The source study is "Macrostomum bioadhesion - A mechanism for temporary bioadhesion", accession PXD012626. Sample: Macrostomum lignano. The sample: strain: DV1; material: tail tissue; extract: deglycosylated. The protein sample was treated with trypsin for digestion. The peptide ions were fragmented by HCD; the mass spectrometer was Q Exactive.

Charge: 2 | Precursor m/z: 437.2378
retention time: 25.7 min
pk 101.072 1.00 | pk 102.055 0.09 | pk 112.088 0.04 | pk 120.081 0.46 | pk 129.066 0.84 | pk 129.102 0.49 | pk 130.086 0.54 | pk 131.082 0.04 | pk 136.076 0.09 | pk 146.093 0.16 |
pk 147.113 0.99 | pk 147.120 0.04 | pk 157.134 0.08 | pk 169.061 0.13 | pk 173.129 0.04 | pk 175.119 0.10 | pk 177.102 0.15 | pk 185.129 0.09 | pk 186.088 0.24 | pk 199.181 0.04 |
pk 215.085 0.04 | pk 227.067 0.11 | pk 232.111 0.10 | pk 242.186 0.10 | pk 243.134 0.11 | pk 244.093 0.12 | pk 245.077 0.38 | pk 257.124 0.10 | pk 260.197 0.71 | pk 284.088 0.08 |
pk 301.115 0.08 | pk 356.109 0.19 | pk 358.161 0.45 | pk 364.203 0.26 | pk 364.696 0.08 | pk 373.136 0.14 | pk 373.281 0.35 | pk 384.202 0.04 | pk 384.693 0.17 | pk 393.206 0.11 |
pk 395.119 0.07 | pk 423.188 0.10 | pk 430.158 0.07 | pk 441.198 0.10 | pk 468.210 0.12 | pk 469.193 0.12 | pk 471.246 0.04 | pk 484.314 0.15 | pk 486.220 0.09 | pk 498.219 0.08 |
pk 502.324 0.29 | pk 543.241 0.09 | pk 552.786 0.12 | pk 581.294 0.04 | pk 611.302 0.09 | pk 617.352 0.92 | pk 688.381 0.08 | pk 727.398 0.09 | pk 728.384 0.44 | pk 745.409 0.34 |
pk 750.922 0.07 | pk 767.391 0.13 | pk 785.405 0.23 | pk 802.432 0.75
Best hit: AGQDELLK
Reliability: very strong
PTMs: none
Calculated mass: 872.4603 Da
Explained intensity: 77%
Bond coverage: 7 of 7
Order taken from the database: none
Annotated peaks:
- 147.113: y1
- 260.197: y2
- 373.281: y3
- 502.324: y4
- 617.352: y5
- 745.409: y6
- 802.432: y7
- 129.066: b2
- 257.124: b3
- 129.102: y1-H2O
- 130.086: y1-NH3
- 242.186: y2-H2O
- 484.314: y4-H2O
- 727.398: y6-H2O
- 728.384: y6-NH3
- 364.203: y6-H2O^2
- 364.696: y6-NH3^2
- 785.405: y7-NH3
- 393.206: y7-NH3^2
- 101.072: a2
- 186.088: int GQ
- 227.067: int DE-H2O
- 243.134: int EL
- 244.093: int QD
- 245.077: int DE
- 301.115: int GQD
- 358.161: int DEL
- 373.136: int QDE
- 430.158: int GQDE
- 471.246: int DELL
- 486.220: int QDEL
- 102.055: E immonium